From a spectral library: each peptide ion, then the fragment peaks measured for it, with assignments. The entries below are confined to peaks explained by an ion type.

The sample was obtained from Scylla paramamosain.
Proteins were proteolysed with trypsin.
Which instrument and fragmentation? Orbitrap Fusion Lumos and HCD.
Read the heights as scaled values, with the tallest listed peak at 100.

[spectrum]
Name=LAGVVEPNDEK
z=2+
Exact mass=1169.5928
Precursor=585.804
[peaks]
• 102.055 14 <immonium E>
• 129.102 87 <y1-H2O>
• 130.086 12 <y1-NH3>
• 147.113 19 <y1>
• 157.097 10 <internal GV>
• 157.134 49 <a2>
• 185.129 49 <b2>
• 201.124 12 <internal VE-CO>
• 212.103 17 <internal PN>
• 228.134 12 <internal AGV>
• 229.118 11 <internal VE>
• 242.150 45 <b3>
• 256.166 10 <internal GVV>
• 258.145 25 <y2-H2O>
• 276.156 21 <y2>
• 327.130 41 <internal PND>
• 391.183 18 <y3>
• 456.173 29 <internal EPND>
• 505.225 15 <y4>
• 602.278 100 <y5>
• 713.310 23 <y6-H2O>
• 731.322 10 <y6>
• 830.389 11 <y7>
Est. probability: 99%

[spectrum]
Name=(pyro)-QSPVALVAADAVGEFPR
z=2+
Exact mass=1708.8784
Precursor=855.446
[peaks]
• 120.081 24 <immonium F>
• 129.102 23 <internal VG-CO>
• 157.097 9 <internal VG>
• 158.092 10 <y1-NH3>
• 169.134 43 <internal PV-CO>
• 175.119 29 <y1>
• 197.128 9 <internal PV>
• 255.145 37 <y2-NH3>
• 258.109 12 <internal AAD>
• 268.165 12 <internal PVA>
• 272.172 24 <y2>
• 278.113 27 <b3-H2O>
• 296.124 37 <b3>
• 367.198 67 <a4>
• 395.193 100 <b4>
• 402.214 13 <y3-NH3>
• 419.241 17 <y3>
• 466.229 51 <b5>
• 579.315 16 <b6>
• 605.305 11 <y5>
• 775.410 46 <y7>
• 890.435 15 <y8>
• 961.470 9 <y9>
• 1032.509 37 <y10>
• 1131.577 21 <y11>
Est. probability: 99%